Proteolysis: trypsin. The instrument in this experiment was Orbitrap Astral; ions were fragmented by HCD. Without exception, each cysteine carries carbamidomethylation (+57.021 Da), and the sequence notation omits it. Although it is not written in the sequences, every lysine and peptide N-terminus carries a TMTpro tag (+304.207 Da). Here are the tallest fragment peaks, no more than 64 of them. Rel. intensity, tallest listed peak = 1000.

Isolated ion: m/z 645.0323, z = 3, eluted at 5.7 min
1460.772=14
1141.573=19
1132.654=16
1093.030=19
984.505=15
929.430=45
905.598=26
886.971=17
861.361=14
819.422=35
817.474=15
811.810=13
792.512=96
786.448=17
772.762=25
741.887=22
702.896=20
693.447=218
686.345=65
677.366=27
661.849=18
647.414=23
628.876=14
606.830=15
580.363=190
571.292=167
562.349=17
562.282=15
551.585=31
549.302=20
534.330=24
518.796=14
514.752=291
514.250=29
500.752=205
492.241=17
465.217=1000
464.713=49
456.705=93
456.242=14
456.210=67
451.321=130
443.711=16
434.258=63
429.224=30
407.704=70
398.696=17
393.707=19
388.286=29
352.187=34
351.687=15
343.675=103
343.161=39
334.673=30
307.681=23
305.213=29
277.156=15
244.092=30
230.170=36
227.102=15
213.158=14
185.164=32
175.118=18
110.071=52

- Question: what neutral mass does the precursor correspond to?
  Applying (m/z − 1.00728) × 3 yields 1932.075 Da.

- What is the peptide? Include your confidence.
  1. EHDQDVLVLEK (prob. 99%)

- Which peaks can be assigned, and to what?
  451.321: y1
580.363: y2
693.447: y3
792.512: y4
905.598: y5
434.258: b1
686.345: b3
343.675: b3^2
407.704: b4^2
929.430: b5
465.217: b5^2
514.752: b6^2
1141.573: b7
571.292: b7^2
677.366: b9^2
741.887: b10^2
562.349: y2-H2O
277.156: b2-H2O^2
334.673: b3-H2O^2
398.696: b4-H2O^2
456.210: b5-H2O^2
456.705: b5-NH3^2
562.282: b7-H2O^2
185.164: internal VL-CO
213.158: internal VL
244.092: internal DQ
343.161: internal QDV
456.242: internal QDVL
110.071: immonium H
305.213: cleaved tag